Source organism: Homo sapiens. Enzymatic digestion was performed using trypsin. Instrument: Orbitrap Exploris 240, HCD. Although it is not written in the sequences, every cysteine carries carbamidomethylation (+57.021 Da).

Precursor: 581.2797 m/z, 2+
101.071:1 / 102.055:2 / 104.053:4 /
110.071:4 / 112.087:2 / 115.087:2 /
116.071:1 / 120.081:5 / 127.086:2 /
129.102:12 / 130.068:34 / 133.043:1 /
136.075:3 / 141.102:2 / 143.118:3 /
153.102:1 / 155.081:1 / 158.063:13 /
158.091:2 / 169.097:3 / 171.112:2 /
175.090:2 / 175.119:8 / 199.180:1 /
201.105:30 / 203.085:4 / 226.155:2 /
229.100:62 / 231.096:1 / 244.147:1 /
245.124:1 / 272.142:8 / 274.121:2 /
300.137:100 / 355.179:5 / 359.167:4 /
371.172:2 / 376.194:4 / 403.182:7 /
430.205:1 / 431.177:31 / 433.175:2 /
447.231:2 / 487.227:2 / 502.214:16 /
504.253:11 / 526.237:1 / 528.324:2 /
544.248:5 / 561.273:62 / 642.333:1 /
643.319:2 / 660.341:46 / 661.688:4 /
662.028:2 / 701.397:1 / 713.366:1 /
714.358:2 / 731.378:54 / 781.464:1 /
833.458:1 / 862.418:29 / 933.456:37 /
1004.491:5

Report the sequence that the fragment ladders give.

Neutral mass 1160.545 Da (precursor m/z 581.2797, 2+).

Stepping through the y ions from the C-terminus, beginning from water plus a proton (19.018):
y1 175.119: +156.101 = R
y? 376.194: +201.075 = tentatively N + S, order unknown
y? 447.231: +71.037 = A
y? 504.253: +57.022 = G
y? 561.273: +57.020 = G
y? 660.341: +99.068 = V
y? 731.378: +71.037 = A
y? 862.418: +131.040 = M
y? 933.456: +71.038 = A
y? 1004.491: +71.035 = A
Spacing between the final y ion and MH+: 157.06 = M with the terminal +26.02

b series, read from the N-terminus, starting from a proton (1.007):
b1 158.063: +157.056 = M with the terminal +26.02
b2 229.100: +71.037 = A
b3 300.137: +71.037 = A
b4 431.177: +131.040 = M
b5 502.214: +71.037 = A

From these steps alone: [Delta:H(2)C(2)]-MAAMAVGGA[gap 201.075]R.

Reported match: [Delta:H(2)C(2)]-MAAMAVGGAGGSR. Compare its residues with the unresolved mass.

- GGS: calculated 201.075, observed 201.075
Its calculated mass is 1160.543 Da, and the precursor gives 1160.545.

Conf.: highly likely, 90%
Peak annotations: imm. M 104.05, imm. R-NH3 112.09, a1 130.07, internal-AV-CO 143.12, b1 158.06, y1-NH3 158.09, internal-AV 171.11, internal-AM-CO 175.09, y1 175.12, a2 201.11, internal-AM 203.09, b2 229.10, y2-NH3 245.12, a3 272.14, internal-AAM 274.12, b3 300.14, y4-NH3 359.17, y4 376.19, a4 403.18, y5-NH3 430.21, b4 431.18, y5 447.23, y6-NH3 487.23, b5 502.21, y6 504.25, y7-NH3 544.25, y7 561.27, y8-H2O 642.33, y8-NH3 643.32, y8 660.34, y9-H2O 713.37, y9-NH3 714.36, y9 731.38, y10 862.42, y11 933.46, y12 1004.49